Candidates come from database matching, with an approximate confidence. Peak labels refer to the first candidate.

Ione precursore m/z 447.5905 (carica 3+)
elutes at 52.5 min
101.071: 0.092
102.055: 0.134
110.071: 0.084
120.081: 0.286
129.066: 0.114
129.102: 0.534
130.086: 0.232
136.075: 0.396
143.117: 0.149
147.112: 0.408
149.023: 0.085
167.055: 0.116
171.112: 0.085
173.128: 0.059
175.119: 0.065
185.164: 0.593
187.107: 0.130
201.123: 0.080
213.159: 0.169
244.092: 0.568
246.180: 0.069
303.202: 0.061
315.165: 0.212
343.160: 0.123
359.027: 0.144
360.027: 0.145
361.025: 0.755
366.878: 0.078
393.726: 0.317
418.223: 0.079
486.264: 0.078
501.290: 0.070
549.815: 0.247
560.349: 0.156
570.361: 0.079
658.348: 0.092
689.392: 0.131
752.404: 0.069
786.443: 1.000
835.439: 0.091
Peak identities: 147.11: y1 | 560.35: y5 | 689.39: y6 | 786.44: y7 | 393.73: y7 2+ | 213.16: b2 | 129.10: y1-H2O | 130.09: y1-NH3 | 187.11: y2-NH3 | 185.16: a2 | 244.09: internal-AGD | 343.16: internal-VAGD | 486.26: internal-ESLR | 102.06: immonium E
Top candidate: IVAGDVPESLRGK
Assignment confidence: good
PTMs: none
Theoretical neutral mass: 1339.7460 Da
Mass error: +2.8 ppm
Matched intensity: 55%
Bond coverage: 5 of 12
Neutral mass: 1339.750 Da
Order not shown by the fragments: I1-V2, A3-V6, S9-G12

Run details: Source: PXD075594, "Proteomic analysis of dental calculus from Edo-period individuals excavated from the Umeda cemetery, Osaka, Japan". Palaeoproteomic analysis of dental calculus from premodern commoners buried in an urban cemetery, used to identify dietary proteins and assess the accessibility of food items. Calculus from each individual was extracted separately, and EDTA and pellet fractions were analysed by LC-MS/MS alongside bone collagen stable isotope analysis. The sample: organism: Homo sapiens; material: dental calculus (archaeological). Proteins were cut into peptides with trypsin. Precursors were fragmented using HCD; instrument: Q Exactive Plus.